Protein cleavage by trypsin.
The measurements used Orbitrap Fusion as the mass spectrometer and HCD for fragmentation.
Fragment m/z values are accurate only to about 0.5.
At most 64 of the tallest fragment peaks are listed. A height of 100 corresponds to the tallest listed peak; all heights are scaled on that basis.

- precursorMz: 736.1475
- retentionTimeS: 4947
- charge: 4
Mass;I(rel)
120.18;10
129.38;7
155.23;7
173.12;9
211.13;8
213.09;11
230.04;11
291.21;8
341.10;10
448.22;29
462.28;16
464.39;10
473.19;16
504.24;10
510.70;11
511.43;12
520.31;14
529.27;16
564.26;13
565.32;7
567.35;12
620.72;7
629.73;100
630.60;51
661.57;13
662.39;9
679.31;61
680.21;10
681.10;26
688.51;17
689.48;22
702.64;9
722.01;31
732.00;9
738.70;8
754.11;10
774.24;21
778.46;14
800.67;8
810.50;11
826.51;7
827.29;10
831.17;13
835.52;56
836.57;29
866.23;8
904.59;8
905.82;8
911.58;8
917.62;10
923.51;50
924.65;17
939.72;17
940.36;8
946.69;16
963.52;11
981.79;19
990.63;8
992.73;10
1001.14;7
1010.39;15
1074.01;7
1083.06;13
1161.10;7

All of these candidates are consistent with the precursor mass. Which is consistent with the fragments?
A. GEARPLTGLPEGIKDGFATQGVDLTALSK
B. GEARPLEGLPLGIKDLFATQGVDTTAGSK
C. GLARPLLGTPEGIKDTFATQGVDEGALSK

B, that is, GEARPLEGLPLGIKDLFATQGVDTTAGSK. Matched fragment ions of the b and y series: 7 for A, 20 for B and 9 for C.

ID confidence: 0.98
Fragment annotation:
291.21	y3
564.26	y6
679.31	y7
778.46	y8
835.52	y9
963.52	y10
1010.39	y20²⁺
810.50	b8
923.51	b9
462.28	b9²⁺
567.35	b11²⁺
774.24	b15²⁺
939.72	b18²⁺
1083.06	b21²⁺
722.01	b21³⁺
827.29	b24³⁺
689.48	y14-H2O²⁺
1001.14	y20-H2O²⁺
230.04	a3
732.00	precursor-H2O⁴⁺
120.18	immonium F
680.21	y7 iso1
836.57	y9 iso1
924.65	b9 iso1